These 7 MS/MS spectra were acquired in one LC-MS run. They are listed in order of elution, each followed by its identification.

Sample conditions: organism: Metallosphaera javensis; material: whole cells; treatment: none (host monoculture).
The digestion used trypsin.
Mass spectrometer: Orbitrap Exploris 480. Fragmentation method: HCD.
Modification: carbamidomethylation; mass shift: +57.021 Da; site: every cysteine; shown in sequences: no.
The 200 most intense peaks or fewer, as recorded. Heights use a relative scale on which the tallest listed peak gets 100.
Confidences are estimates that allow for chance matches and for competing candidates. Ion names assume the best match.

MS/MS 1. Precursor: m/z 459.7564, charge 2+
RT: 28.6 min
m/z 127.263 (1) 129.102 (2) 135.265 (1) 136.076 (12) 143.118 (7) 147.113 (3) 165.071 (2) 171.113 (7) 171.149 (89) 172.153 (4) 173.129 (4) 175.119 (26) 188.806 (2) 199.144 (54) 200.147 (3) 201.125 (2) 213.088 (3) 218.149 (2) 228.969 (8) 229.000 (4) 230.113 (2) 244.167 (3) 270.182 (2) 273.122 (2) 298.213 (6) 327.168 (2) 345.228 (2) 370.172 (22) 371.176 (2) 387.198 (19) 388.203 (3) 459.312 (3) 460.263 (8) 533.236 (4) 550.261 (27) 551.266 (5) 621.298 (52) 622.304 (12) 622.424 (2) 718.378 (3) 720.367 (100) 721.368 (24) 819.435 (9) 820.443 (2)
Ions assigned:
  175.119 y1
  387.198 y3
  550.261 y4
  621.298 y5
  720.367 y6
  819.435 y7
  199.144 b2
  298.213 b3
  273.122 y2-NH3
  370.172 y3-NH3
  533.236 y4-NH3
  171.149 a2
  143.118 internal-VA-CO
  171.113 internal-VA
  213.088 internal-PD
  270.182 internal-VVA
  136.076 Y immonium
  172.153 a2 iso1
  200.147 b2 iso1
  371.176 y3-NH3 iso1
  388.203 y3 iso1
  551.266 y4 iso1
  622.304 y5 iso1
  721.368 y6 iso1
  820.443 y7 iso1
Suggested sequence: VVVAYPDR (very high, 99%)
Elemental formula: C42H67N11O12
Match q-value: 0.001

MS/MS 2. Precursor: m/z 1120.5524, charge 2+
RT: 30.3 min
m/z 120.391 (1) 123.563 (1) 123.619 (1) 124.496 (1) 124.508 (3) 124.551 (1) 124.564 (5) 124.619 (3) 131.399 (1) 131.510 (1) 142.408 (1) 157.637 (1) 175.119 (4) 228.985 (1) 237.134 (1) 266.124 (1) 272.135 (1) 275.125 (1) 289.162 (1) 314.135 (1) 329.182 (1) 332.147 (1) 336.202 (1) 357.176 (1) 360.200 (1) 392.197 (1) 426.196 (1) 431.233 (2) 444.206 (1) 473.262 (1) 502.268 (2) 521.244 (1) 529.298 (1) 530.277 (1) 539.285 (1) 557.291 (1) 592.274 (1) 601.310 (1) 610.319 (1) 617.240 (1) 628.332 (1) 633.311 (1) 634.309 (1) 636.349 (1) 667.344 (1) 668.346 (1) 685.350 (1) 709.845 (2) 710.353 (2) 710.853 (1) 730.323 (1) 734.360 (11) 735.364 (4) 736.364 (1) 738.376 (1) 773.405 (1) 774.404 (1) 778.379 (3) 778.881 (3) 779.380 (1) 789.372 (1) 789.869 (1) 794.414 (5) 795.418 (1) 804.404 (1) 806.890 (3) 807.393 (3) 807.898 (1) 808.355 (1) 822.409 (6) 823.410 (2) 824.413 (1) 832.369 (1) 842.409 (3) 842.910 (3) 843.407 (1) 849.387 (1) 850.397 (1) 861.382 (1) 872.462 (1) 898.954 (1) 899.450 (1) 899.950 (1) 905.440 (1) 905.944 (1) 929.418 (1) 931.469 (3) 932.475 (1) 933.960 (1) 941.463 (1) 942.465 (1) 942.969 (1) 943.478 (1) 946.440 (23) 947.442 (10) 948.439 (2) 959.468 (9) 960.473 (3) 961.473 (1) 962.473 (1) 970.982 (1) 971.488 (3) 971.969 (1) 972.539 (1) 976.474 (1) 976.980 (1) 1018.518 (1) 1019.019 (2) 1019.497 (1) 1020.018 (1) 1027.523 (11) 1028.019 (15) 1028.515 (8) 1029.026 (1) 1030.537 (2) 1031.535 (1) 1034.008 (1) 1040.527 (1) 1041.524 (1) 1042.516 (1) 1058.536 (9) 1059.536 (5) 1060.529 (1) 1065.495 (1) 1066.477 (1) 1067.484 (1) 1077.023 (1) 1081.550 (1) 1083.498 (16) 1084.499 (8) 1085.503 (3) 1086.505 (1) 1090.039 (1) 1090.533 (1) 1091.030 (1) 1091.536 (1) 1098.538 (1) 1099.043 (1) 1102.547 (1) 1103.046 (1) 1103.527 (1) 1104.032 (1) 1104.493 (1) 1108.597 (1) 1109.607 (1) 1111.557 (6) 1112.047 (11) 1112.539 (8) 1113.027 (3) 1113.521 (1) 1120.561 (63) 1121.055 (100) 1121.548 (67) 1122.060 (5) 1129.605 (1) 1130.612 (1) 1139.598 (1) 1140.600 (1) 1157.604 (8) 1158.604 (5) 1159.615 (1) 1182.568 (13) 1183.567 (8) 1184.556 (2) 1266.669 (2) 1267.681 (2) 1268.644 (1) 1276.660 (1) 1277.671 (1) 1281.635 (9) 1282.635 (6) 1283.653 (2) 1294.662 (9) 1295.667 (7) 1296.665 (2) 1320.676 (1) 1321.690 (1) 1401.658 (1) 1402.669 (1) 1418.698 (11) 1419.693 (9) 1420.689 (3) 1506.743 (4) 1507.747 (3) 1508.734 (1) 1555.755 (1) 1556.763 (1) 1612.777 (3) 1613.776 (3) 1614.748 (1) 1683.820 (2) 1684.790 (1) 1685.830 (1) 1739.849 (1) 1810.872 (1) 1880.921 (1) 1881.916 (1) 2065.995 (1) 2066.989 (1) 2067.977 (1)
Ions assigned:
  175.119 y1
  289.162 y2
  360.200 y3
  431.233 y4
  502.268 y5
  633.311 y6
  734.360 y7
  849.387 y8
  946.440 y9
  1083.498 y10
  1182.568 y11
  1281.635 y12
  1418.698 y13
  709.845 y13++
  1555.755 y14
  778.379 y14++
  1612.777 y15
  806.890 y15++
  1683.820 y16
  842.409 y16++
  898.954 y17++
  970.982 y19++
  1027.523 y20++
  357.176 b4
  444.206 b5
  557.291 b6
  628.332 b7
  685.350 b8
  822.409 b9
  959.468 b10
  1058.536 b11
  1157.604 b12
  1294.662 b13
  1506.743 b15
  804.404 b16++
  905.440 b18++
  1880.921 b19
  976.474 b20++
  2065.995 b21
  272.135 y2-NH3
  832.369 y8-NH3
  929.418 y9-NH3
  1065.495 y10-H2O
  1066.477 y10-NH3
  1401.658 y13-NH3
  933.960 y18-NH3++
  1018.518 y20-H2O++
  426.196 b5-H2O
  539.285 b6-H2O
  610.319 b7-H2O
  667.344 b8-H2O
  941.463 b10-H2O
  1040.527 b11-H2O
  1139.598 b12-H2O
  1276.660 b13-H2O
  329.182 a4
  529.298 a6
  794.414 a9
  931.469 a10
  1030.537 a11
  1129.605 a12
  1266.669 a13
  1111.557 precursor-H2O++
  1112.047 precursor-NH3++
  237.134 internal-HV
  266.124 internal-AGH
  275.125 internal-HH
  314.135 internal-PDT
  332.147 internal-GHH
  336.202 internal-HVV
  473.262 internal-HHVV
  634.309 y6 iso1
  668.346 b8-H2O iso1
  710.353 y13++ iso1
  710.853 y13++ iso2
  735.364 y7 iso1
  736.364 y7 iso2
  778.881 y14++ iso1
  779.380 y14++ iso2
  795.418 a9 iso1
  807.393 y15++ iso1
  807.898 y15++ iso2
  823.410 b9 iso1
  824.413 b9 iso2
  842.910 y16++ iso1
  843.407 y16++ iso2
  850.397 y8 iso1
  899.450 y17++ iso1
  899.950 y17++ iso2
  905.944 b18++ iso1
  932.475 a10 iso1
  942.465 b10-H2O iso1
  947.442 y9 iso1
  948.439 y9 iso2
  960.473 b10 iso1
  961.473 b10 iso2
  962.473 b10 iso3
  971.488 y19++ iso1
  976.980 b20++ iso1
  1019.019 y20-H2O++ iso1
  1028.019 y20++ iso1
  1028.515 y20++ iso2
  1029.026 y20++ iso3
  1031.535 a11 iso1
  1041.524 b11-H2O iso1
  1059.536 b11 iso1
  1067.484 y10-NH3 iso1
  1084.499 y10 iso1
  1085.503 y10 iso2
  1086.505 y10 iso3
  1112.539 precursor-NH3++ iso1
  1130.612 a12 iso1
  1140.600 b12-H2O iso1
  1158.604 b12 iso1
  1159.615 b12 iso2
  1183.567 y11 iso1
  1267.681 a13 iso1
  1277.671 b13-H2O iso1
  1282.635 y12 iso1
  1295.667 b13 iso1
  1296.665 b13 iso2
  1402.669 y13-NH3 iso1
  1419.693 y13 iso1
  1420.689 y13 iso2
  1507.747 b15 iso1
  1556.763 y14 iso1
  1613.776 y15 iso1
  1881.916 b19 iso1
  2066.989 b21 iso1
  2067.977 b21 iso2
Suggested sequence: ADIGSLAGHHVVHPDTMAAANR (very high, 99%)
Elemental formula: C94H150N32O30S
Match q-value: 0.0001

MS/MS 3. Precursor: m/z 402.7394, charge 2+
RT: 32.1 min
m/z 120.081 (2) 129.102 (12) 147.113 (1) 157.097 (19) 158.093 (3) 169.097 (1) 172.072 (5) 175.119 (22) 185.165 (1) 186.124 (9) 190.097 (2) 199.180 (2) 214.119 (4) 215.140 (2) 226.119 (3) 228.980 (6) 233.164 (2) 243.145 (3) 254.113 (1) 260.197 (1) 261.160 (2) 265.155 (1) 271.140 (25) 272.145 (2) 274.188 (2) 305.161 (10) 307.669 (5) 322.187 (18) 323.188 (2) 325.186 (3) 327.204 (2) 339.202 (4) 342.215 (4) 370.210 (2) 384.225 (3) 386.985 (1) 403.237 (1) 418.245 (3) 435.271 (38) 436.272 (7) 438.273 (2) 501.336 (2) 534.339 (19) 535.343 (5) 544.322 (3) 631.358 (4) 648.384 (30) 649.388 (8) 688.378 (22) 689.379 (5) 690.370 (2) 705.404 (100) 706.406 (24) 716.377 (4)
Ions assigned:
  175.119 y1
  322.187 y2
  435.271 y3
  534.339 y4
  648.384 y5
  705.404 y6
  157.097 b2
  271.140 b3
  370.210 b4
  158.093 y1-NH3
  305.161 y2-NH3
  418.245 y3-NH3
  631.358 y5-NH3
  688.378 y6-NH3
  254.113 b3-NH3
  129.102 a2
  243.145 a3
  342.215 a4
  172.072 internal-GN
  186.124 internal-NV-CO
  214.119 internal-NV
  233.164 internal-IF-CO
  261.160 internal-IF
  327.204 internal-NVI
  384.225 internal-GNVI
  120.081 F immonium
  272.145 b3 iso1
  323.188 y2 iso1
  436.272 y3 iso1
  535.343 y4 iso1
  649.388 y5 iso1
  689.379 y6-NH3 iso1
  706.406 y6 iso1
Suggested sequence: VGNVIFR (very high, 99%)
Elemental formula: C37H61N11O9
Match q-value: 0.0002

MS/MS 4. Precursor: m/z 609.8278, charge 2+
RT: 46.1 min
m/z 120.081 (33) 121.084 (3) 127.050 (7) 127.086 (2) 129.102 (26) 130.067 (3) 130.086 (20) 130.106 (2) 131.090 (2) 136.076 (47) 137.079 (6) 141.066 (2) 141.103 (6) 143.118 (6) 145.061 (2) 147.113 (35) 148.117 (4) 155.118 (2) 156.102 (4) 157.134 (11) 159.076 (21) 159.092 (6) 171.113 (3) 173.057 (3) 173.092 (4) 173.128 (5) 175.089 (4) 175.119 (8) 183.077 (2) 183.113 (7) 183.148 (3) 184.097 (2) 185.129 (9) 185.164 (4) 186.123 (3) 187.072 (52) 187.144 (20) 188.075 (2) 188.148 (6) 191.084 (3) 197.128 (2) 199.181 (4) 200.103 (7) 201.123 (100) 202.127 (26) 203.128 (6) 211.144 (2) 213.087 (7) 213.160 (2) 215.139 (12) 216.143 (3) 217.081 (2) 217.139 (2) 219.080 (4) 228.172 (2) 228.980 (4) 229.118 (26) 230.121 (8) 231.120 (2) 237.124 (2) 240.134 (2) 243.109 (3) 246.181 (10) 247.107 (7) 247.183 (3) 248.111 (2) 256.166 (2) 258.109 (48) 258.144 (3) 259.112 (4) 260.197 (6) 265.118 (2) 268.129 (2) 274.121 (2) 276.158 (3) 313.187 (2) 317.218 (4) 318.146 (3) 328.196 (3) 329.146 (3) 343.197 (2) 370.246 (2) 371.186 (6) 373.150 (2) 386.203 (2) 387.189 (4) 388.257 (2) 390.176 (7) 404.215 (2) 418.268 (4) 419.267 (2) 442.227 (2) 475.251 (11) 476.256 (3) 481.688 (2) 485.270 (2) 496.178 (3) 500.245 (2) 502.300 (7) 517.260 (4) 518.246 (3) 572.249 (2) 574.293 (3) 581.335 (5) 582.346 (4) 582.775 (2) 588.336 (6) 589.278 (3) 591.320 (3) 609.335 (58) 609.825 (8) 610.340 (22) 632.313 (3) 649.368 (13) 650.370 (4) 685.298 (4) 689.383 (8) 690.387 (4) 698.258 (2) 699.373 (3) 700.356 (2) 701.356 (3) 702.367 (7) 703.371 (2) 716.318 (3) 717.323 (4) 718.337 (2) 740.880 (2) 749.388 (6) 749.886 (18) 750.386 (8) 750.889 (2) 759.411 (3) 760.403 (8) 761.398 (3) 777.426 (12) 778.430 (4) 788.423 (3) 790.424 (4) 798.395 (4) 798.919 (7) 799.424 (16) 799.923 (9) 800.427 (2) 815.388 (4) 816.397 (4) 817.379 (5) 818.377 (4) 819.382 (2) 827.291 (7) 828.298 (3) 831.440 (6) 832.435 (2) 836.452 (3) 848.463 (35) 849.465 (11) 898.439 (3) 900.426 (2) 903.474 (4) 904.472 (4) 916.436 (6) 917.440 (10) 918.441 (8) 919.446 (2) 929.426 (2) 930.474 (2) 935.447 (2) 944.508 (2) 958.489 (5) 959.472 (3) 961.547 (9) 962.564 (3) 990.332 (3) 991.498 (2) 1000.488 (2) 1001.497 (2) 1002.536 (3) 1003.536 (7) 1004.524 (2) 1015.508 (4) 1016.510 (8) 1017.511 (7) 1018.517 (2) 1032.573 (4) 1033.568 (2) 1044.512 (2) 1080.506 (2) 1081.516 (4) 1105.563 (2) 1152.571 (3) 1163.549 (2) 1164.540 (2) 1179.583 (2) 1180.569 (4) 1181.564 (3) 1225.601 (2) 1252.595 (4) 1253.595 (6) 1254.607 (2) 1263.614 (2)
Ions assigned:
  147.113 y1
  260.197 y2
  388.257 y3
  502.300 y4
  649.368 y5
  777.426 y6
  848.463 y7
  961.547 y8
  187.072 b2
  258.109 b3
  442.227 b5
  129.102 y1-H2O
  130.086 y1-NH3
  370.246 y3-H2O
  485.270 y4-NH3
  760.403 y6-NH3
  831.440 y7-NH3
  159.076 a2
  609.825 precursor++
  256.166 internal-AAL
  313.187 internal-LAQ
  390.176 internal-QFN
  120.081 F immonium
  121.084 F immonium iso1
  130.106 y1-H2O iso1
  131.090 y1-NH3 iso1
  148.117 y1 iso1
  188.075 b2 iso1
  259.112 b3 iso1
  650.370 y5 iso1
  778.430 y6 iso1
  849.465 y7 iso1
Suggested sequence: DAALAQFNQIK (very high, 99%)
Elemental formula: C54H87N15O17
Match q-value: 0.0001

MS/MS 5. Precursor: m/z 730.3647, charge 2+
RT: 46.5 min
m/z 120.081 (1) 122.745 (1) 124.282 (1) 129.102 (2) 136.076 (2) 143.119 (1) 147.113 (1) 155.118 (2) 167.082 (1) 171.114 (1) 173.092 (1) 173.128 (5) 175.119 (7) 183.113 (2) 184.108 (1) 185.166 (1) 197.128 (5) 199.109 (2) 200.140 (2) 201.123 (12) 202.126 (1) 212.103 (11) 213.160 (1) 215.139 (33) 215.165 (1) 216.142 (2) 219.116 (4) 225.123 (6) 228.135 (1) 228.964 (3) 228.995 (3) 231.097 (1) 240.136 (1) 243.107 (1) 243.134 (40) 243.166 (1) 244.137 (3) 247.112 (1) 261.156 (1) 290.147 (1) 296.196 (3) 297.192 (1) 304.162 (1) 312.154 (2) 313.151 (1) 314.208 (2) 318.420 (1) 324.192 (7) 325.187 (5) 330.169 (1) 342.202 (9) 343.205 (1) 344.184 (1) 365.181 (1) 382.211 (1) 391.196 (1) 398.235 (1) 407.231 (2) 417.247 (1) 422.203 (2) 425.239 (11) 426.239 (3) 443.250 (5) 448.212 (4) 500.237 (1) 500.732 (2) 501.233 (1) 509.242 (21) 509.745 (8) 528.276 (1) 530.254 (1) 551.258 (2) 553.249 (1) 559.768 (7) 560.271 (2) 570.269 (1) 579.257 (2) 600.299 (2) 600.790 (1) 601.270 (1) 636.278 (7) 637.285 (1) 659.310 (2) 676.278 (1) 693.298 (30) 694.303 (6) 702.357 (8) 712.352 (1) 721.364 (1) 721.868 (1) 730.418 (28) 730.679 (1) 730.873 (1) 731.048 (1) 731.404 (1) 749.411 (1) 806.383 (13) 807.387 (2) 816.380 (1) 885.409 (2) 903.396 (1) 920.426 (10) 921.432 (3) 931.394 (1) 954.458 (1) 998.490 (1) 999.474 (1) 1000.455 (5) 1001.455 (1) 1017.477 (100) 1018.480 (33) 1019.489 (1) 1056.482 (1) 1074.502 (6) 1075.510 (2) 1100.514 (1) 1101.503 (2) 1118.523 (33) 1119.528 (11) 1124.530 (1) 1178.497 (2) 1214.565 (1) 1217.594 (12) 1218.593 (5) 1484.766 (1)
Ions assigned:
  175.119 y1
  304.162 y2
  391.196 y3
  448.212 y4
  579.257 y5
  636.278 y6
  693.298 y7
  806.383 y8
  920.426 y9
  1017.477 y10
  509.242 y10++
  1118.523 y11
  559.768 y11++
  1217.594 y12
  243.134 b2
  342.202 b3
  443.250 b4
  676.278 y7-NH3
  903.396 y9-NH3
  999.474 y10-H2O
  1000.455 y10-NH3
  500.237 y10-H2O++
  500.732 y10-NH3++
  1100.514 y11-H2O
  1101.503 y11-NH3
  551.258 y11-NH3++
  600.299 y12-H2O++
  600.790 y12-NH3++
  225.123 b2-H2O
  324.192 b3-H2O
  425.239 b4-H2O
  215.139 a2
  314.208 a3
  721.364 precursor-H2O++
  143.119 internal-LG-CO
  171.114 internal-LG
  173.128 internal-VT-CO
  183.113 internal-VT-H2O
  184.108 internal-PN-CO
  185.166 internal-LV-CO
  199.109 internal-TP
  200.140 internal-NL-CO
  201.123 internal-VT
  212.103 internal-PN
  213.160 internal-LV
  228.135 internal-NL
  313.151 internal-TPN
  325.187 internal-PNL
  382.211 internal-PNLG
  570.269 internal-PNLGGM
  202.126 internal-VT iso1
  216.142 a2 iso1
  244.137 b2 iso1
  343.205 b3 iso1
  426.239 b4-H2O iso1
  501.233 y10-NH3++ iso1
  509.745 y10++ iso1
  560.271 y11++ iso1
  637.285 y6 iso1
  694.303 y7 iso1
  721.868 precursor-H2O++ iso1
  807.387 y8 iso1
  921.432 y9 iso1
  1001.455 y10-NH3 iso1
  1018.480 y10 iso1
  1019.489 y10 iso2
  1119.528 y11 iso1
  1218.593 y12 iso1
Suggested sequence: ELVTPNLGGMGSER (very high, 99%)
Elemental formula: C60H102N18O22S
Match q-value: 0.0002

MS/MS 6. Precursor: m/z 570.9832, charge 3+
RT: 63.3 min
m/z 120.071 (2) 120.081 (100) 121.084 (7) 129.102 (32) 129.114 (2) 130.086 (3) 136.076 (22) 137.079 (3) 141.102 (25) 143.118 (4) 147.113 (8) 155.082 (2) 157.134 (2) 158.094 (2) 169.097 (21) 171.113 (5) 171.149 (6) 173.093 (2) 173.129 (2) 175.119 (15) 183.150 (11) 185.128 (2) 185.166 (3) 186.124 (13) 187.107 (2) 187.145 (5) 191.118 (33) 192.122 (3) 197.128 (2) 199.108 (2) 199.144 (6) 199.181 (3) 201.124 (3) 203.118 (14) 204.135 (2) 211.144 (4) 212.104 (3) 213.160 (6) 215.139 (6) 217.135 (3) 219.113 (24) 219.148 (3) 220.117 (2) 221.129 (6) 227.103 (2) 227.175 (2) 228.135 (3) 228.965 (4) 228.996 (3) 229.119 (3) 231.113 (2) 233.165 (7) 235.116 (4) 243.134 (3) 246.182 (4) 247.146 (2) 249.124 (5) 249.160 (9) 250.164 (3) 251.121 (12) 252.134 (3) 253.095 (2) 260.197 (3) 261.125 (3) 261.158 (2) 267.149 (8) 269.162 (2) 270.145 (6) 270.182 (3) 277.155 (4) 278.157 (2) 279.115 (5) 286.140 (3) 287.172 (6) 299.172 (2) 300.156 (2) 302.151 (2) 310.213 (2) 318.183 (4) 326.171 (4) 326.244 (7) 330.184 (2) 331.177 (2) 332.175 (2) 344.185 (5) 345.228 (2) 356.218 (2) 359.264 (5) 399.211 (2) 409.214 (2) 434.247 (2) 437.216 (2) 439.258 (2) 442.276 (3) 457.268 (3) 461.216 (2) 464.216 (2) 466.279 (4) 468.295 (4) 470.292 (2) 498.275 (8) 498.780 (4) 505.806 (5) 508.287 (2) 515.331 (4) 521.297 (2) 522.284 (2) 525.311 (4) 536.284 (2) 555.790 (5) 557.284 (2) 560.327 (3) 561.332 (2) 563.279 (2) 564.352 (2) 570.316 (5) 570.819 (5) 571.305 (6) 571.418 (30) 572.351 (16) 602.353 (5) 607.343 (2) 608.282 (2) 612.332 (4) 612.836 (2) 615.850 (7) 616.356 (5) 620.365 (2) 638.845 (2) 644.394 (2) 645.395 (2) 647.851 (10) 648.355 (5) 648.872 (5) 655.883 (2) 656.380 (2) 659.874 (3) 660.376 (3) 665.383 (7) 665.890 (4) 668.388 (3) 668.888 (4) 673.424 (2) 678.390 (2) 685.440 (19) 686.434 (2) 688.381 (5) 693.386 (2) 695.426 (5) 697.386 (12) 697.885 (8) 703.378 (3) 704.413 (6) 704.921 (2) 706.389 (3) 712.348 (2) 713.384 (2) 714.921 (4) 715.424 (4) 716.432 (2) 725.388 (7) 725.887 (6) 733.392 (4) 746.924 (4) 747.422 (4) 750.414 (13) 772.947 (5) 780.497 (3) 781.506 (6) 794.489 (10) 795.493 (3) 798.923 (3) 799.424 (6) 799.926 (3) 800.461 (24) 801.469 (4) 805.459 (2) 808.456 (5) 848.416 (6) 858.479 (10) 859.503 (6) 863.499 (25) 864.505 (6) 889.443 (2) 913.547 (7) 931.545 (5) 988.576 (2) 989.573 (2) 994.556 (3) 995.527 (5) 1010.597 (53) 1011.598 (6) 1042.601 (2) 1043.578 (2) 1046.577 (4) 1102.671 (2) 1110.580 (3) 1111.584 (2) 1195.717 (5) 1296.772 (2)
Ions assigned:
  175.119 y1
  442.276 y4
  688.381 y6
  858.479 y8
  498.275 y9++
  1110.580 y10
  555.790 y10++
  612.332 y11++
  647.851 y12++
  697.386 y13++
  746.924 y14++
  219.113 b2
  318.183 b3
  158.094 y1-NH3
  525.311 y5-CH4SO
  794.489 y8-CH4SO
  931.545 y9-CH4SO
  466.279 y9-CH4SO++
  1046.577 y10-CH4SO
  615.850 y12-CH4SO++
  638.845 y12-H2O++
  665.383 y13-CH4SO++
  714.921 y14-CH4SO++
  703.378 b14-H2O++
  191.118 a2
  270.182 internal-VVA
  300.156 internal-ALD
  437.216 internal-ALDH
  120.081 F immonium
  129.114 R immonium
  121.084 F immonium iso1
  192.122 a2 iso1
  220.117 b2 iso1
  498.780 y9++ iso1
  612.836 y11++ iso1
  616.356 y12-CH4SO++ iso1
  648.355 y12++ iso1
  665.890 y13-CH4SO++ iso1
  697.885 y13++ iso1
  715.424 y14-CH4SO++ iso1
  747.422 y14++ iso1
  795.493 y8-CH4SO iso1
  1111.584 y10 iso1
Suggested sequence: AFVVALDHGLVM[Oxidation]GPLR (very high, 99%)
Elemental formula: C78H127N21O20S
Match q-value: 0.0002

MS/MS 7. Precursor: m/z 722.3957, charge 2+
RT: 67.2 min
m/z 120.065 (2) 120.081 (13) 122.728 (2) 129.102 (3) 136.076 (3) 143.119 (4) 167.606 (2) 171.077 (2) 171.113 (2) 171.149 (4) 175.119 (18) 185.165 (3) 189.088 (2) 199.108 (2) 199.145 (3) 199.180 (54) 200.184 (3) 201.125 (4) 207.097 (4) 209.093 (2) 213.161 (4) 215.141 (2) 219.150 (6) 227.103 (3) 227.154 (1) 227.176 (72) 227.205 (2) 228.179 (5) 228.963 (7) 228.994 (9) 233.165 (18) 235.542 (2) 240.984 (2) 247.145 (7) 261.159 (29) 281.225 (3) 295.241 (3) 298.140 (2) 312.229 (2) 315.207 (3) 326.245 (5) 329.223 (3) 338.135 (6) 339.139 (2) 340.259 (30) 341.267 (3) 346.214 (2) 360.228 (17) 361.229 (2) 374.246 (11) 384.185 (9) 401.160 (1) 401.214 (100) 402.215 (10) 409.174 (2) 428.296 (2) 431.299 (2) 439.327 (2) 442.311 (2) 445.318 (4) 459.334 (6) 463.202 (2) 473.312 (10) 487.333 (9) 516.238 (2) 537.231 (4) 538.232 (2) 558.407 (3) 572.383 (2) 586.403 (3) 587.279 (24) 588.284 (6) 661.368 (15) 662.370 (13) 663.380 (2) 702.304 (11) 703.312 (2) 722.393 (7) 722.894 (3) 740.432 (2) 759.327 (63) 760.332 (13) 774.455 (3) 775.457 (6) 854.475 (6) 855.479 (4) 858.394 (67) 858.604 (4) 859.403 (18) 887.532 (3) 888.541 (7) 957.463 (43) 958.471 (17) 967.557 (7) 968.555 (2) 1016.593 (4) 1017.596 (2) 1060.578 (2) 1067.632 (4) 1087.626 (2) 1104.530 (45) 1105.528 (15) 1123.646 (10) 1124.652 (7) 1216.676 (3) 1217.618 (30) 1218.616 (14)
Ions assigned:
  175.119 y1
  401.214 y3
  516.238 y4
  587.279 y5
  702.304 y6
  759.327 y7
  858.394 y8
  213.161 b2
  326.245 b3
  473.312 b4
  384.185 y3-NH3
  185.165 a2
  445.318 a4
  722.393 precursor++
  360.228 internal-VLF
  374.246 internal-LFI
  120.081 F immonium
  361.229 internal-VLF iso1
  402.215 y3 iso1
  588.284 y5 iso1
  703.312 y6 iso1
  722.894 precursor++ iso1
  760.332 y7 iso1
  859.403 y8 iso1
Suggested sequence: LVLFIVGDADPER (very high, 99%)
Elemental formula: C66H106N16O20
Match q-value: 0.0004